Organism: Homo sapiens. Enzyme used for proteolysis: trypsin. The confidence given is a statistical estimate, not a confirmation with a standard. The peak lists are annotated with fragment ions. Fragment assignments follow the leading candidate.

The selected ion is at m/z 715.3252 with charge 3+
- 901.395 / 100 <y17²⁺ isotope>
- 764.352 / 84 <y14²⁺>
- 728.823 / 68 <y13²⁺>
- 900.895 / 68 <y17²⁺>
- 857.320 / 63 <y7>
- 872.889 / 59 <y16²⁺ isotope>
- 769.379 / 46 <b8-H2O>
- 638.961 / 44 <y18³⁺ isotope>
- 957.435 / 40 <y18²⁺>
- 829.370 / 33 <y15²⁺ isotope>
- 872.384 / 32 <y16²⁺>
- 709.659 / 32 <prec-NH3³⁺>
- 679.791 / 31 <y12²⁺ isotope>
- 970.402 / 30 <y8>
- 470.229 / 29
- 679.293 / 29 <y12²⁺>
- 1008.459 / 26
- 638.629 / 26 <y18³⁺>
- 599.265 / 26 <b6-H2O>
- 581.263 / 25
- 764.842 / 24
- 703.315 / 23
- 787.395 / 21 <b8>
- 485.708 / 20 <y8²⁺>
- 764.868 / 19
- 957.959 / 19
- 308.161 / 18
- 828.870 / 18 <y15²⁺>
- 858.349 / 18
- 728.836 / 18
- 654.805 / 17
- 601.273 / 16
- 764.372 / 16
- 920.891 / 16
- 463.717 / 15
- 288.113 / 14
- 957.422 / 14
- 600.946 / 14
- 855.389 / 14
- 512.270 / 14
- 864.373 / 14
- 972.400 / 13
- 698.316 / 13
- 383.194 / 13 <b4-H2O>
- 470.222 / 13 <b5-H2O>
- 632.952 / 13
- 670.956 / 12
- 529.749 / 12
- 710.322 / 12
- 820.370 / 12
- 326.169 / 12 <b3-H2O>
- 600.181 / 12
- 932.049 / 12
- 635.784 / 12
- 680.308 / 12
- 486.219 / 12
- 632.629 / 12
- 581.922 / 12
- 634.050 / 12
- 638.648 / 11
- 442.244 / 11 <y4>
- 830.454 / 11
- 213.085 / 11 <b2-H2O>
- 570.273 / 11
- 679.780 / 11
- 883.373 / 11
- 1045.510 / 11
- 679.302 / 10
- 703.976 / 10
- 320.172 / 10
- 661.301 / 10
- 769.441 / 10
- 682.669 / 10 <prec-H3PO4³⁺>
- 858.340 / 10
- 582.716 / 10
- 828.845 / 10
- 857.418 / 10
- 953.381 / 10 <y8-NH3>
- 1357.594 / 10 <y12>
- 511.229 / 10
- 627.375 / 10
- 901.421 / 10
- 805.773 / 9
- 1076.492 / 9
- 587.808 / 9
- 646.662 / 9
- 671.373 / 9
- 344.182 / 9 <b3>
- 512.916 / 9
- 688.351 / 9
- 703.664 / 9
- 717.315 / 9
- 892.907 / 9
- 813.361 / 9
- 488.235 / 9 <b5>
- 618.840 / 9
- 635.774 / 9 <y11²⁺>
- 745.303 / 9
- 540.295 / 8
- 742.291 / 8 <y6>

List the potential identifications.
ETLGSEAVSSNVIDY(+79.97)GHASK
Confidence: very high, 99%